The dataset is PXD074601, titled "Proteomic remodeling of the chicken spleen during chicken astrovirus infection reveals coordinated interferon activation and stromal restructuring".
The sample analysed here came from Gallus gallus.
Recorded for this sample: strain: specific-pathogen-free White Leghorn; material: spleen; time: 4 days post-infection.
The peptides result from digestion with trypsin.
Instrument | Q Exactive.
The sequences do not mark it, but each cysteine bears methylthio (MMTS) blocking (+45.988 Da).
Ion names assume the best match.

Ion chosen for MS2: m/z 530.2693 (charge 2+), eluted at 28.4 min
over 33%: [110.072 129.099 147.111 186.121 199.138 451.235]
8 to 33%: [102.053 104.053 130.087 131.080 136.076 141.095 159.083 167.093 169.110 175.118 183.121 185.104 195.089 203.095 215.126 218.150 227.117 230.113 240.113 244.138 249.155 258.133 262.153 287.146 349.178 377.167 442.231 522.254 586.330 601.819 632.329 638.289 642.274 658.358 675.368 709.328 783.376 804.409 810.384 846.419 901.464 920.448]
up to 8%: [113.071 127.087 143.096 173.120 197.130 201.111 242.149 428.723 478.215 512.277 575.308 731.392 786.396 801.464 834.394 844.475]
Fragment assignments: 147.111 = y1, 675.368 = y6, 804.409 = y7, 901.464 = y8, 451.235 = y8²⁺, 130.087 = y1-NH3, 786.396 = y7-H2O, 442.231 = y8-H2O²⁺, 131.080 = a2, 642.274 = internal PETENA
Leading candidate: ASPETENALK (very likely)
PTMs: none; Elemental formula: C44H74N12O18; Calculated monoisotopic mass: 1058.5244 Da; Error: -0.3 ppm; Backbone bonds with an ion: 4 of 9; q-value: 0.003; Species: Gallus gallus; Neutral mass: 1058.524 Da